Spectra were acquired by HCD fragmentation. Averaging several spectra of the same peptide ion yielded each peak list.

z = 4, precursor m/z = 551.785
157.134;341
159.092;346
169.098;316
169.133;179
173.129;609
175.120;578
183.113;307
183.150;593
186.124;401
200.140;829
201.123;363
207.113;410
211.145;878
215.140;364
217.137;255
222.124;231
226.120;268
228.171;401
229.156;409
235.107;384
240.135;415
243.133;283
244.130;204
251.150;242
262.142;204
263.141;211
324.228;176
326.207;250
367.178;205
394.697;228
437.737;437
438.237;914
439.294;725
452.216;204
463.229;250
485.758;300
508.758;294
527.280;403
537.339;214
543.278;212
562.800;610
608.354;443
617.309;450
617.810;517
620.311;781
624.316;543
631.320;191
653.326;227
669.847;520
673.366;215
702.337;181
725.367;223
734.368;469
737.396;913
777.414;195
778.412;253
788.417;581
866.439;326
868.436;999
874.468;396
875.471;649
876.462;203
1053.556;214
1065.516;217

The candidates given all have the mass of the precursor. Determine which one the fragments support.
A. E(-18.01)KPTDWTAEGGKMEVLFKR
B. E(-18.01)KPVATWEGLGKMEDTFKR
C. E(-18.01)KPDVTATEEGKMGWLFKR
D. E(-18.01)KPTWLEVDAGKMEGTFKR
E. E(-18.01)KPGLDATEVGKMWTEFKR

The answer is E(-18.01)KPTWLEVDAGKMEGTFKR, option D.

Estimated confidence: 99%
Fragment annotation: y1 +R = 175.120 | y5 = 608.354 | y7 +ME = 868.436 | y9 +GK = 1053.556 | y9++ = 527.280 | y10++ +A = 562.800 | y11++ +D = 620.311 | y12++ +V = 669.847 | b2 +E(-18.01)K = 240.135 | b3++ +P = 169.098 | b4 +T = 438.237 | b5 +W = 624.316 | b6 +L = 737.396 | b7 +E = 866.439 | b13++ = 734.368 | b2-H2O = 222.124 | b13-H2O++ = 725.367 | W immonium = 159.092